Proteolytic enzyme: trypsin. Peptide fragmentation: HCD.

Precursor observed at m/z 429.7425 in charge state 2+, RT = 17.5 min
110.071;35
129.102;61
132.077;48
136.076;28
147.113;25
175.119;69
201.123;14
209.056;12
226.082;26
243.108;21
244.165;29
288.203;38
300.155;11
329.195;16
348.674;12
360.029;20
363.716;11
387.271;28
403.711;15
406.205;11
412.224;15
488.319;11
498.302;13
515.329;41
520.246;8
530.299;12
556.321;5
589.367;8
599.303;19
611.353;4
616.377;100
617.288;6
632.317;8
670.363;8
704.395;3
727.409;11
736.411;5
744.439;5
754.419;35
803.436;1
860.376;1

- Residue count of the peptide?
  7 residues.

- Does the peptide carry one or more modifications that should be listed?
  No.

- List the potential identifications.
  NQTQVLR
Posterior probability: 0.99

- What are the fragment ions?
  175.119	y1
288.203	y2
387.271	y3
515.329	y4
616.377	y5
744.439	y6
243.108	b2
498.302	y4-NH3
727.409	y6-NH3
363.716	y6-H2O^2
226.082	b2-NH3

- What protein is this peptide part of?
  FAS-associated factor 2 (FAF2, Q96CS3), residues 284 to 290.